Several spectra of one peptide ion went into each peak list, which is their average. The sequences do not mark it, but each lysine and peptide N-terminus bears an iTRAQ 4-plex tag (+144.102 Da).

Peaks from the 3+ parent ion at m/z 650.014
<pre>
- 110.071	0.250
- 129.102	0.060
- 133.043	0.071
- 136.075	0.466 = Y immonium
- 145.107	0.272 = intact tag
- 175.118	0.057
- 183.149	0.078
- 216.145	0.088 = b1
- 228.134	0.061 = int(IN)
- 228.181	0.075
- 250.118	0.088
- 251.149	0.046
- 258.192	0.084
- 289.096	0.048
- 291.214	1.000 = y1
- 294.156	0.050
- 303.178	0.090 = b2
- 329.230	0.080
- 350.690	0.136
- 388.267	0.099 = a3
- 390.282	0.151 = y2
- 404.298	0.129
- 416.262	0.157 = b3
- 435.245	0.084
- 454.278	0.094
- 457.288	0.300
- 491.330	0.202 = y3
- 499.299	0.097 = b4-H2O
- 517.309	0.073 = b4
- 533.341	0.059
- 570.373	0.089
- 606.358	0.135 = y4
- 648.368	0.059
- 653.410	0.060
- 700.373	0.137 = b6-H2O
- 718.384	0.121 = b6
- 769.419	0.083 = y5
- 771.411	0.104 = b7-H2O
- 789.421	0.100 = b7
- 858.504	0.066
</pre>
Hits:
1. ASITNSAINYYDTVK (99%)
Modifications: only the fixed ones; Formula: C81[13C]6H138N20[15N]2O28; Calculated mass: 1947.0193 Da; Matched intensity: 63%; Order not fixed by the main ion series: N5-S6, I8-Y10

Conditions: Sample organism: Plasmodium falciparum. Fragmentation method: HCD.